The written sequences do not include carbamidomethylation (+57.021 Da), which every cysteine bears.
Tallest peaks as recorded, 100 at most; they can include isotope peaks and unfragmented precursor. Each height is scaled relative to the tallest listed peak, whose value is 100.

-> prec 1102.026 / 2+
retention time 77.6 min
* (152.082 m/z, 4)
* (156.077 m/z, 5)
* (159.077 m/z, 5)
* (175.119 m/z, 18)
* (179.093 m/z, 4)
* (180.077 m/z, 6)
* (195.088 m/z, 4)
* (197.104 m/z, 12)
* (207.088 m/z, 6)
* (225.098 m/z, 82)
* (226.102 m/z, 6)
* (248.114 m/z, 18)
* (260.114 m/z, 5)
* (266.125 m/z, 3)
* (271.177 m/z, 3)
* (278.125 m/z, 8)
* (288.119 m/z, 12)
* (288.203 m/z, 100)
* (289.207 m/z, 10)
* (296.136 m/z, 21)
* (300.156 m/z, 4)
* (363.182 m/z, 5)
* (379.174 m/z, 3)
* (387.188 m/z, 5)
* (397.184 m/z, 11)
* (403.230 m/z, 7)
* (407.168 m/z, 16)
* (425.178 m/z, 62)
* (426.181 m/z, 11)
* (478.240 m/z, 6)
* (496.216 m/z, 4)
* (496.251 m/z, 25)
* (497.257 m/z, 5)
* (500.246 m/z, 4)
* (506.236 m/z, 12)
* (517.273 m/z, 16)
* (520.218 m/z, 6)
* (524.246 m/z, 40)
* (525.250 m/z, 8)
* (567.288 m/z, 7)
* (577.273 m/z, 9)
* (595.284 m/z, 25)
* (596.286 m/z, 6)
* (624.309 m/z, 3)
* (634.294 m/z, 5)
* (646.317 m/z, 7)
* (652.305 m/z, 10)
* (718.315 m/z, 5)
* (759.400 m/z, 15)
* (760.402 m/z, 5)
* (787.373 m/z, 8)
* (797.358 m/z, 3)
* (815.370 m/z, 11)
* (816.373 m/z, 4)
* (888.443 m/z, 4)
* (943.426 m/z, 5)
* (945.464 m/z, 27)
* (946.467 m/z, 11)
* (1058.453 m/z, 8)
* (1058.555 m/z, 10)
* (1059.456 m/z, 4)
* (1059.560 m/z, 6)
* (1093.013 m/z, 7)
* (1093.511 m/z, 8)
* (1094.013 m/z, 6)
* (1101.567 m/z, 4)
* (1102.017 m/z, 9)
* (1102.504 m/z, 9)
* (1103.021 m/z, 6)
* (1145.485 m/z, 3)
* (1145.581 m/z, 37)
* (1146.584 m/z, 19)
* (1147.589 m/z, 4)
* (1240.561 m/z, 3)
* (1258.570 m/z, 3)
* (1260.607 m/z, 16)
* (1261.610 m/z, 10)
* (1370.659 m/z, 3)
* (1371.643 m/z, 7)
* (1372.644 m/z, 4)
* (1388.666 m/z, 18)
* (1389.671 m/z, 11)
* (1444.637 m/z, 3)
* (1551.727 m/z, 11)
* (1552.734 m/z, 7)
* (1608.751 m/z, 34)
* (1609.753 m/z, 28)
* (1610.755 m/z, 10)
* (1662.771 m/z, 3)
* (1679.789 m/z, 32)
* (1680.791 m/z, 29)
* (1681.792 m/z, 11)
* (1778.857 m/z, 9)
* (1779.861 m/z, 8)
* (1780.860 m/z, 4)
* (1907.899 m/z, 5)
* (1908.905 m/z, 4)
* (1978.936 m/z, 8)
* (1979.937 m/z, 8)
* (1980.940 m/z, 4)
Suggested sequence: HSAEVAGYQDSIGQ(deam)LENDLR - 0.99
PTMs: deamidation on Q14 | Chemical formula: C92H143N27O36 | Calculated monoisotopic mass: 2202.0189 Da | Share of listed intensity explained: 92% | Source protein: Alpha-internexin (INA, Q16352) | Species: Homo sapiens
Ion assignments:
y1	175.119
y2	288.203
y3	403.230
y4	517.273
y5	646.317
y6	759.400
y7	888.443
y8	945.464
y9	1058.555
y10	1145.581
y11	1260.607
y12	1388.666
y13	1551.727
y14	1608.751
y15	1679.789
y16	1778.857
y17	1907.899
y18	1978.936
b2	225.098
b3	296.136
b4	425.178
b5	524.246
b6	595.284
b7	652.305
b8	815.370
b9	943.426
b10	1058.453
b11	1145.485
b12	1258.570
b14	1444.637
y2-NH3	271.177
y4-NH3	500.246
y12-H2O	1370.659
y12-NH3	1371.643
y15-NH3	1662.771
b2-H2O	207.088
b3-H2O	278.125
b4-H2O	407.168
b5-H2O	506.236
b6-H2O	577.273
b7-H2O	634.294
b8-H2O	797.358
b12-H2O	1240.561
a2	197.104
a4	397.184
a5	496.251
a6	567.288
a7	624.309
a8	787.373
precursor-H2O++	1093.013
precursor++	1102.017
internal SA	159.077
internal SAE	288.119
internal AEV	300.156
internal SAEV	387.188
b2 M+1	226.102
y2 M+1	289.207
b4 M+1	426.181
a5 M+1	497.257
b5 M+1	525.250
b6 M+1	596.286
y6 M+1	760.402
b8 M+1	816.373
y8 M+1	946.467
b10 M+1	1059.456
y9 M+1	1059.560
precursor-H2O++ M+1	1093.511
precursor-H2O++ M+2	1094.013
y10 M+1	1146.584
y10 M+2	1147.589
y11 M+1	1261.610
y12-NH3 M+1	1372.644
y12 M+1	1389.671
y13 M+1	1552.734
y14 M+1	1609.753
y14 M+2	1610.755
y15 M+1	1680.791
y15 M+2	1681.792
y16 M+1	1779.861
y16 M+2	1780.860
y17 M+1	1908.905
y18 M+1	1979.937
y18 M+2	1980.940

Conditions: The sample under study is from Homo sapiens. Sample details: clinical group: histologically normal; time: fetal; material: brain; extract: basic reversed-phase peptide fractionation; method: basic reversed-phase fractionation, LTQ Orbitrap Elite; fraction: 11. Enzyme: trypsin. Acquired with HCD fragmentation.